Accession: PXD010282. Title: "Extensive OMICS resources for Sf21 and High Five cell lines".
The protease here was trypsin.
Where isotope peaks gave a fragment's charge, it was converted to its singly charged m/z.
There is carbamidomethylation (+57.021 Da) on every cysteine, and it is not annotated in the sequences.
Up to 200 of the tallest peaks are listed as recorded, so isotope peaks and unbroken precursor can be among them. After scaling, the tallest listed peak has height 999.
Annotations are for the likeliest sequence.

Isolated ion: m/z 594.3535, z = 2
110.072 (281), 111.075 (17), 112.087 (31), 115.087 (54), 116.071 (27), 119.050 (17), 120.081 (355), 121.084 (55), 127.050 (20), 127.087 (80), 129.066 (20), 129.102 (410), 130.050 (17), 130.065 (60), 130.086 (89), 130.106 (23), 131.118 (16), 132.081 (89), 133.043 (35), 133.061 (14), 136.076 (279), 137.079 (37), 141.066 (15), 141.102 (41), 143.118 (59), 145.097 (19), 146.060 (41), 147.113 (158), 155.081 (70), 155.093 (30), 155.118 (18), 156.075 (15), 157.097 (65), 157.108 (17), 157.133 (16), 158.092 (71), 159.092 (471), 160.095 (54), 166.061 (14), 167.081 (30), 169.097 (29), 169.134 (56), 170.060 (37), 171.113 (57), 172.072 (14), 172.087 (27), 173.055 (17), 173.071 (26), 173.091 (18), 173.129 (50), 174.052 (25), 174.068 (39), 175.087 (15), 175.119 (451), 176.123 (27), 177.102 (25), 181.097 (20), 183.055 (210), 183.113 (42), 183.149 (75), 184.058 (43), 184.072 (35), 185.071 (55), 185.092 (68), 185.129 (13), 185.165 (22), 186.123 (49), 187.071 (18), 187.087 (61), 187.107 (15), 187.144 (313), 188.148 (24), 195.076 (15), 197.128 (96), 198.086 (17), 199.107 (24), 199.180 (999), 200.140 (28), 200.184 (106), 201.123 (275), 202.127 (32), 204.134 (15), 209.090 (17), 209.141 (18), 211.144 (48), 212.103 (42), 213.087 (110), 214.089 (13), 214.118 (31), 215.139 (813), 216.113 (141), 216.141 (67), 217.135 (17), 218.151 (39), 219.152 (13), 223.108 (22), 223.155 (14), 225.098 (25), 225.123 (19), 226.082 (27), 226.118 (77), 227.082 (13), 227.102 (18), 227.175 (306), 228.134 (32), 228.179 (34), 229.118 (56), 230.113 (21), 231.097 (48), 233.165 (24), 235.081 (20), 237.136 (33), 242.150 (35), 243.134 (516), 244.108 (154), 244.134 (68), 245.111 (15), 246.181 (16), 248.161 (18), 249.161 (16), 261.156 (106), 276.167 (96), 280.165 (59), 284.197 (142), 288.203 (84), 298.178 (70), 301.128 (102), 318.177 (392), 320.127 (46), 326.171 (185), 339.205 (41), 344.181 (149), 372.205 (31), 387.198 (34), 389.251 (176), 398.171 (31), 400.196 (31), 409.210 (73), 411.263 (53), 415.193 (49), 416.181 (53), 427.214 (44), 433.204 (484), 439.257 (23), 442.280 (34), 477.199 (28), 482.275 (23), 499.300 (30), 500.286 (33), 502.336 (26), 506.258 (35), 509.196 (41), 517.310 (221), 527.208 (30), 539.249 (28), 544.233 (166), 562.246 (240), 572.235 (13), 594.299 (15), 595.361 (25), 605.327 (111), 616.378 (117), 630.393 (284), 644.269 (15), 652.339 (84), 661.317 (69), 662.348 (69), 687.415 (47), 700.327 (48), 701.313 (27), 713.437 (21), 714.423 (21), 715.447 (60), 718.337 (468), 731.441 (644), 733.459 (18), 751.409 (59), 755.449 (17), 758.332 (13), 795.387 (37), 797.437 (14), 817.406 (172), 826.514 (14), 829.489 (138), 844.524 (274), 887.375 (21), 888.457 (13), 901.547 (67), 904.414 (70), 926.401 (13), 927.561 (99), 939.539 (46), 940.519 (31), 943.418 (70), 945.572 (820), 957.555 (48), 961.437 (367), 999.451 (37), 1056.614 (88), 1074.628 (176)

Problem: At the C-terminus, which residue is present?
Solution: Residue: arginine (R).

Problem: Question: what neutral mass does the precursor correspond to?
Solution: In daltons, 1186.692, from (m/z − 1.00728) × 2.

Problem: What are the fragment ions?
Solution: y(1) 175.119, y(2) 288.203, y(3) 389.251, y(4) 517.310, y(5) 630.393, y(6) 731.441, y(7) 844.524, y(8) 945.572, b(2) 243.134, b(3) 344.181, y(1)-18 157.108, y(1)-17 158.092, y(4)-18 499.300, y(4)-17 500.286, y(6)-18 713.437, y(7)-18 826.514, y(8)-18 927.561, y(9)-18 1056.614, b(2)-18 225.123, b(3)-18 326.171, b(4)-18 439.257, a(2) 215.139, imm(R-17) 112.087, y(1) iso1 176.123, a(2) iso1 216.141

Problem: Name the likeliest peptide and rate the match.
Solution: IETLTLQTIR [secure]

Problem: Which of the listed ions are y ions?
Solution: y1, y2, y3, y4, y5, y6, y7 and y8.

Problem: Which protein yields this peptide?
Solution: Midasin (LOC118265815, A0A9R0DP61, Spodoptera frugiperda), residues 2082 to 2091 (shared; other genes: 1).